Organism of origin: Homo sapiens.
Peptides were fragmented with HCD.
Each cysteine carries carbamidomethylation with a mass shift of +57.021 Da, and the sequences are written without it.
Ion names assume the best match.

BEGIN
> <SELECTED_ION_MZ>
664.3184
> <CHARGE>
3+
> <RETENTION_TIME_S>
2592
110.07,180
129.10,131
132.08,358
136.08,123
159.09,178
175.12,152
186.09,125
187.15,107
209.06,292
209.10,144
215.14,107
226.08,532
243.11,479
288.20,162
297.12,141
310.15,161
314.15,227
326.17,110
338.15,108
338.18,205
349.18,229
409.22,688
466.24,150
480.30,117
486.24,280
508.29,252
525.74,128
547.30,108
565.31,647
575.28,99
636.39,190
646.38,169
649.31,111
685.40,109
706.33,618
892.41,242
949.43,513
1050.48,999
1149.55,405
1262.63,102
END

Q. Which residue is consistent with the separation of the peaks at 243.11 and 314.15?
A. A difference of 71.04 is observed; it matches alanine (A), residue mass 71.04.

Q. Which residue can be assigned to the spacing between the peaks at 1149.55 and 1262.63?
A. The gap equals 113.08 and corresponds to leucine or isoleucine (L/I), which has a residue mass of 113.08.

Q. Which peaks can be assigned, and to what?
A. 175.12 [y1+]; 349.18 [y3+]; 486.24 [y4+]; 649.31 [y5+]; 706.33 [y6+]; 892.41 [y7+]; 949.43 [y8+]; 1050.48 [y9+]; 525.74 [y9++]; 1149.55 [y10+]; 575.28 [y10++]; 1262.63 [y11+]; 243.11 [b2+]; 314.15 [b3+]; 226.08 [b2-NH3+]; 297.12 [b3-NH3+]; 186.09 [internal GQ]; 187.15 [internal TL-CO]; 215.14 [internal TL]; 110.07 [immonium H]; 136.08 [immonium Y]; 159.09 [immonium W]

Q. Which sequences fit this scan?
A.
- NQAGQETLVTGWGYHSSR | confident